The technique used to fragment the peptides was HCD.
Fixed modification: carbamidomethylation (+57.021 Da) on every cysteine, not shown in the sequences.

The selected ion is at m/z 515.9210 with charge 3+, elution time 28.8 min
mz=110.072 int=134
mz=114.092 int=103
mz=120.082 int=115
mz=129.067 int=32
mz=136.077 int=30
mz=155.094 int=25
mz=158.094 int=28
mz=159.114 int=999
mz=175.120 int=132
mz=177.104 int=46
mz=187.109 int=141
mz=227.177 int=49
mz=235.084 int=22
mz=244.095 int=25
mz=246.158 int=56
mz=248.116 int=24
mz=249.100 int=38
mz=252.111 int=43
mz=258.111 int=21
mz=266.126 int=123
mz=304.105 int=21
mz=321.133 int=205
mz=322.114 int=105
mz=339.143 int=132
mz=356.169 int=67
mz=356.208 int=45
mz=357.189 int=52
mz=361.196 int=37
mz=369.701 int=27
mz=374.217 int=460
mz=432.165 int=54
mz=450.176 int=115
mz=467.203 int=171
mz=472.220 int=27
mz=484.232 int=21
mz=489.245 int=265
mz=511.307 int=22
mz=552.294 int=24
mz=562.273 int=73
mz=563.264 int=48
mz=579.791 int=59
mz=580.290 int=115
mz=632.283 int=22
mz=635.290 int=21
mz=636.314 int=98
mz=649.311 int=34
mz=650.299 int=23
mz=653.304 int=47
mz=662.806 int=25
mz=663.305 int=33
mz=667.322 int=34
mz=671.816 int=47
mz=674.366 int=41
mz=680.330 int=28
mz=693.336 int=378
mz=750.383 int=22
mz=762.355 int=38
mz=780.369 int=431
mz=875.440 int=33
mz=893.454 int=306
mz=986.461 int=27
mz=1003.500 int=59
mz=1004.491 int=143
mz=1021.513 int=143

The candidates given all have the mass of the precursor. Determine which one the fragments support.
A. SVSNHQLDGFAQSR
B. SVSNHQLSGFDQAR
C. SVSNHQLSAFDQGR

B, that is, SVSNHQLSGFDQAR.

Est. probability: 99%
Fragment ions:
110.072	imm H
120.082	imm F
158.094	y1-NH3
159.114	a2
175.120	y1
187.109	b2
244.095	int DQ
246.158	y2
252.111	int NH
266.126	int HQ
321.133	int SNH-H2O
339.143	int SNH
356.208	y3-H2O
357.189	y3-NH3
374.217	y3
467.203	int SNHQ
472.220	y4-NH3
489.245	y4
579.791	y10 2+
635.290	b6-H2O
636.314	y5
653.304	b6
671.816	y12-NH3 2+
680.330	y12 2+
693.336	y6
762.355	y7-H2O
780.369	y7
875.440	y8-H2O
893.454	y8
1003.500	y9-H2O
1004.491	y9-NH3
1021.513	y9